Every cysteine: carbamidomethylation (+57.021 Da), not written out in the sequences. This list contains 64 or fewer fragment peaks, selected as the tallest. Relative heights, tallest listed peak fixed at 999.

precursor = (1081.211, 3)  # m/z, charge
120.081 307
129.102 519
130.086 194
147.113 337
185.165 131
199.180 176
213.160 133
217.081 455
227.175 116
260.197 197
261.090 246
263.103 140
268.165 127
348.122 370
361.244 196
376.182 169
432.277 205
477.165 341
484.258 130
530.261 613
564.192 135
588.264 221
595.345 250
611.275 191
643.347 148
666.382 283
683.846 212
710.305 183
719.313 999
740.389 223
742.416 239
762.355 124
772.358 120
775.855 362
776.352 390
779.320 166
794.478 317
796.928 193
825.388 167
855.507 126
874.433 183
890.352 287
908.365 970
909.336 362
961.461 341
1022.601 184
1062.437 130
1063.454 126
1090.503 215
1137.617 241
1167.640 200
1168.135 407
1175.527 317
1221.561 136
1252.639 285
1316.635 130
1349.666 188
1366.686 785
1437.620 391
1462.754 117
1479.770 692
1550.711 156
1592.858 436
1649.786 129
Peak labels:
m/z 147.11: y1
m/z 260.20: y2
m/z 361.24: y3
m/z 432.28: y4
m/z 595.35: y5
m/z 666.38: y6
m/z 794.48: y7
m/z 1137.62: y10
m/z 1252.64: y11
m/z 1366.69: y12
m/z 683.85: y12²⁺
m/z 1479.77: y13
m/z 740.39: y13²⁺
m/z 1592.86: y14
m/z 796.93: y14²⁺
m/z 1167.64: y21²⁺
m/z 217.08: b2
m/z 348.12: b3
m/z 477.17: b4
m/z 564.19: b5
m/z 779.32: b7
m/z 908.37: b8
m/z 1062.44: b10
m/z 1175.53: b11
m/z 588.26: b11²⁺
m/z 1437.62: b13
m/z 719.31: b13²⁺
m/z 1550.71: b14
m/z 775.86: b14²⁺
m/z 1649.79: b15
m/z 825.39: b15²⁺
m/z 129.10: y1-H2O
m/z 130.09: y1-NH3
m/z 1349.67: y12-NH3
m/z 1462.75: y13-NH3
m/z 890.35: b8-H2O
m/z 710.31: b13-H2O²⁺
m/z 185.17: int LV-CO
m/z 199.18: int II-CO
m/z 213.16: int LV
m/z 227.18: int II
m/z 261.09: int ME
m/z 263.10: int FD
m/z 268.17: int PGL
m/z 530.26: int PGLFD
m/z 643.35: int PGLFDL
m/z 120.08: F immonium
m/z 776.35: b14²⁺ 13C
m/z 1168.14: y21²⁺ 13C
Best hit: TDMESSKEPGLFDLVIINDDLDKAYATLK
Estimated confidence: 0.99
Next best: none close
Chemical formula: C143H229N33O50S
Bonds covered: 22 of 28
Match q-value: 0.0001
Species: Mus musculus
Observed mass: 3240.611 Da
Order not shown by the fragments: T1-D2, S6-K7, P9-G10, F12-D13, D20-D22

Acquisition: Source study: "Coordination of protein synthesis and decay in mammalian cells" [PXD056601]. The material is from Mus musculus. Digested with trypsin. Run on Orbitrap Exploris 480, fragmented with HCD.